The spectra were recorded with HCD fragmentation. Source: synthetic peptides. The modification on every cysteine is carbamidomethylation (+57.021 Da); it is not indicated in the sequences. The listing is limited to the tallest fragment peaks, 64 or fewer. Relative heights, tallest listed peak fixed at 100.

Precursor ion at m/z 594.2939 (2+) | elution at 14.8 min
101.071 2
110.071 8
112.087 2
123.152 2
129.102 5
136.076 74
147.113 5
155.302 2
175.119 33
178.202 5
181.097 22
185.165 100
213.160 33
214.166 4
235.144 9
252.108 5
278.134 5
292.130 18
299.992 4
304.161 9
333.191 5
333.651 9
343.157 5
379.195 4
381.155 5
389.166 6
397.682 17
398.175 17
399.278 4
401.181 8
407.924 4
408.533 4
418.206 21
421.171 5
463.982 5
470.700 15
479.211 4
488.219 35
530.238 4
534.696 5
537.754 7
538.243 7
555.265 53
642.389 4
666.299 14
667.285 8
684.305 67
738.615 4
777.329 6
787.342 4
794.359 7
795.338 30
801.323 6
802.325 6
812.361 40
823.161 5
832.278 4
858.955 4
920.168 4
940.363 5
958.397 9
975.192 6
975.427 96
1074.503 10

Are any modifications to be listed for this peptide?
None to report.

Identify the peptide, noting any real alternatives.
#1 LVYQEHNER, probability 99%

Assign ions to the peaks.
{"imm Q": 101.07, "imm H": 110.07, "imm R-17": 112.09, "imm Y": 136.08, "y1": 175.12, "a2": 185.17, "b2": 213.16, "b2 13C": 214.17, "internal-HN": 252.11, "y4^2+": 278.13, "internal-YQ": 292.13, "y2": 304.16, "y5-18^2+": 333.65, "internal-EHN": 381.16, "y6-18^2+": 397.68, "y6-17^2+": 398.18, "y3-17": 401.18, "y3": 418.21, "internal-YQE": 421.17, "y7-18^2+": 479.21, "y7^2+": 488.22, "y8^2+": 537.75, "y4-17": 538.24, "y4": 555.27, "y5-18": 666.30, "y5-17": 667.29, "y5": 684.31, "y6-18": 794.36, "y6-17": 795.34, "y6": 812.36, "y7-17": 958.40, "y7": 975.43, "y8": 1074.50}

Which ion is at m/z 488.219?
The signal at m/z 488.219 is annotated y7^2+: the last 7 residues (YQEHNER), charge 2+.

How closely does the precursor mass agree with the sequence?
The theoretical value, m/z 594.2938, yields a relative error of +0.1 ppm.

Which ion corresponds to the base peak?
The ion a2 accounts for m/z 185.165: the first 2 residues (LV), charge 1+, minus CO.